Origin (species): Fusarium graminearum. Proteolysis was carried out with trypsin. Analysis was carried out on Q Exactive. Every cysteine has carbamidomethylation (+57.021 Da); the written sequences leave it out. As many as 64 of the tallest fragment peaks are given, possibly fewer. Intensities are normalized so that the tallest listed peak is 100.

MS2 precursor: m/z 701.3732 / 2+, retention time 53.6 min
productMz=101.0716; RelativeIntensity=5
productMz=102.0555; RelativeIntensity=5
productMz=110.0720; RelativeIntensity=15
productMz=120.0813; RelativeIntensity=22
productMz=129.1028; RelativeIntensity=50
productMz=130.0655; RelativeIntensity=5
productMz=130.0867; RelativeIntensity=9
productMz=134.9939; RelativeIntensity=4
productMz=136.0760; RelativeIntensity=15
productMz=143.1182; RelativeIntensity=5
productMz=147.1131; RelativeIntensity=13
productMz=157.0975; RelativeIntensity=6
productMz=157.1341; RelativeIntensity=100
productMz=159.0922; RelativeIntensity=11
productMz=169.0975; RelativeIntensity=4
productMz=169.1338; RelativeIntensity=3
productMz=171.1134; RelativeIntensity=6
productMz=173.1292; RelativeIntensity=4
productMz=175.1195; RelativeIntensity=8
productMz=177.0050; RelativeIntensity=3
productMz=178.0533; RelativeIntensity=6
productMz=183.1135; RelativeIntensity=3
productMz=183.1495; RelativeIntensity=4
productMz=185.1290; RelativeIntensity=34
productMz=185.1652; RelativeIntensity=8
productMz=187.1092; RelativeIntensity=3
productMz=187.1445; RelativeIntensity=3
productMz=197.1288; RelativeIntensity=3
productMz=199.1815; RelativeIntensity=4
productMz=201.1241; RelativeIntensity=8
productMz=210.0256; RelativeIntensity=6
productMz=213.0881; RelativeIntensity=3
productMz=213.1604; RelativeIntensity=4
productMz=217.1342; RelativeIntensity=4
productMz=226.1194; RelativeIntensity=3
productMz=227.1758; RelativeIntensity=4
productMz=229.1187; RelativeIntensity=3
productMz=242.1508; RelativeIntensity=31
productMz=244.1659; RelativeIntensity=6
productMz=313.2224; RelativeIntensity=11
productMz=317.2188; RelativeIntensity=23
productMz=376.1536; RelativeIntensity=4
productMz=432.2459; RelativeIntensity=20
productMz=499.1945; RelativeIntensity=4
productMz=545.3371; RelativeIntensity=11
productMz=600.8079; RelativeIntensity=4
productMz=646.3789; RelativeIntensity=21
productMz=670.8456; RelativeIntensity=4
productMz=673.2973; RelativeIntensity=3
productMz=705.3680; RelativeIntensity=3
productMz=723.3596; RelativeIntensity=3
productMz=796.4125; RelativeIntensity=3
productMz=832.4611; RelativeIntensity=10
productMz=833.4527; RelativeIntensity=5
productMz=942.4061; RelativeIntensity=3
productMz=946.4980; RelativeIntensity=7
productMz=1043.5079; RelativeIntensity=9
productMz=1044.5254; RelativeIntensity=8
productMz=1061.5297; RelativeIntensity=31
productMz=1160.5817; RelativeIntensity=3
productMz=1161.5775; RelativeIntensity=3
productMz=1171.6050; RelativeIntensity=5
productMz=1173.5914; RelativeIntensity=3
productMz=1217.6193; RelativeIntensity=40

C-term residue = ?
Lysine (K)

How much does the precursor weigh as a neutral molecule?
Applying (m/z − 1.00728) × 2 yields 1400.732 Da.

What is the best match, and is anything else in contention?
AIGVS(fo)NWTIDGLK
Probability: 0.90

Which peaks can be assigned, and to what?
129.10: y1-H2O; 130.09: y1-NH3; 143.12: internal IG-CO; 147.11: y1; 157.10: internal GV; 157.13: a2; 159.09: Imm-W; 171.11: internal IG; 185.13: b2; 201.12: internal ID-CO; 229.12: internal ID; 242.15: b3; 317.22: y3; 432.25: y4; 646.38: y6; 832.46: y7; 946.50: y8; 1061.53: y9; 1217.62: y11

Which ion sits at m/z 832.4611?
m/z: 832.4611 | Ion: y7 | Description: the last 7 residues (WTIDGLK), charge 1+

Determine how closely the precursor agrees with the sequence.
The calculated m/z comes out at 701.3723, for an error of +1.3 ppm.